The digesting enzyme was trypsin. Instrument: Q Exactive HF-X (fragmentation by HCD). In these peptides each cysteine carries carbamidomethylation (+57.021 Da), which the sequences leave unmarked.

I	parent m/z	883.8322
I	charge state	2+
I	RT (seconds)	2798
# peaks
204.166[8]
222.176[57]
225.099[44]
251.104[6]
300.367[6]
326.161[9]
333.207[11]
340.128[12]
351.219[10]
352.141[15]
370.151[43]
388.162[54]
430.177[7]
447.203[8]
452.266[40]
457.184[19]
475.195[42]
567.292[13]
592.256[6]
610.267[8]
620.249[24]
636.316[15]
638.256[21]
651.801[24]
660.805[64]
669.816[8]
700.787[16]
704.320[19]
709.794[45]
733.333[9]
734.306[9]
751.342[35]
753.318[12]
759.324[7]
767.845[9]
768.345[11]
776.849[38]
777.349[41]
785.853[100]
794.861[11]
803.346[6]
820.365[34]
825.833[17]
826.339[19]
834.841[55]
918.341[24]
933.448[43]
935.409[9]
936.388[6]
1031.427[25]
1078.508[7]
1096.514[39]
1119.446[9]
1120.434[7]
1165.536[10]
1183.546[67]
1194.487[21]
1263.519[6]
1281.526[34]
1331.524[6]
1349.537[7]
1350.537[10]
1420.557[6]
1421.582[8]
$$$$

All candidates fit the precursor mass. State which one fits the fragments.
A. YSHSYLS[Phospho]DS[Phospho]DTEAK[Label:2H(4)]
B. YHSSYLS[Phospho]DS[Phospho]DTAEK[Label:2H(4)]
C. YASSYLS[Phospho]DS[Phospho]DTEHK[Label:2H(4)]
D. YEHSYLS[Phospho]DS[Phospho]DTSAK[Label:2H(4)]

A, YSHSYLS[Phospho]DS[Phospho]DTEAK[Label:2H(4)]. b and y ions matched to peaks: 10 for A, 8 for B, 0 for C and 2 for D.

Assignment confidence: 99%
Matched peaks: 222.176 is y2 | 351.219 is y3 | 452.266 is y4 | 567.292 is y5 | 251.104 is b2 | 388.162 is b3 | 475.195 is b4 | 638.256 is b5 | 751.342 is b6 | 918.341 is b7 | 204.166 is y2-H2O | 333.207 is y3-H2O | 636.316 is y6-H3PO4 | 1031.427 is y9-H3PO4 | 1194.487 is y10-H3PO4 | 1281.526 is y11-H3PO4 | 709.794 is y12-H3PO4++ | 370.151 is b3-H2O | 457.184 is b4-H2O | 620.249 is b5-H2O | 733.333 is b6-H2O | 820.365 is b7-H3PO4 | 447.203 is a4 | 610.267 is a5 | 834.841 is precursor-H3PO4++ | 225.099 is int SH